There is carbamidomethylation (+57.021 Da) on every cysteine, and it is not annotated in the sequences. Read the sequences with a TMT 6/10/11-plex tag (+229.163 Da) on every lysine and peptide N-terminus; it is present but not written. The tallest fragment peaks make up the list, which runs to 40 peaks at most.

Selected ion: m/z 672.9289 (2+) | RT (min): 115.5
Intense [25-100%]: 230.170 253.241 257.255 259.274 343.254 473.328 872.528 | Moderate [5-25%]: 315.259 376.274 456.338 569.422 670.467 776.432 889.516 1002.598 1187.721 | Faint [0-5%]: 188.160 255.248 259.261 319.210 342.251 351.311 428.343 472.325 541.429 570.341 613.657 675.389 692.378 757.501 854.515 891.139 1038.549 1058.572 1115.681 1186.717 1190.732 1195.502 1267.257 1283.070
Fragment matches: y1 +K 376.274, y2 +P 473.328, y4 +SD 675.389, y5 +T 776.432, y6 +L 889.516, y7 +I 1002.598, b1 +I 343.254, b2 +I 456.338, b3 +L 569.422, b4 +T 670.467, b5 +S 757.501, b6 +D 872.528, y3-18 570.341, b6-18 854.515, a1 315.259, a2 428.343, a3 541.429, cleaved tag 230.170
Match: IILTSDPK, very high, 99%
Modifications: only the fixed ones; Molecular formula: C56[13C]8H111N11[15N]2O17; Bond coverage: 7 of 7; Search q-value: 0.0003; Protein match: Ubiquitin-fold modifier 1 (MGAL_10B019624, A0A8B6EHJ9); Protein's organism: Mytilus galloprovincialis; Observed mass: 1343.843 Da; Order not shown by the fragments: none

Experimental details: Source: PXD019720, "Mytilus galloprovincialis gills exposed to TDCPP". The sample is from Mytilus galloprovincialis. Sample conditions: run type: fraction series; material: gills; mixed conditions: control, solvent control (acetone) and TDCPP 10 µg/L at 7 and 28 days; extract: high pH reversed-phase peptide fraction; fraction: fraction 6. Digestion was done with trypsin. The spectra were recorded on LTQ Orbitrap Elite.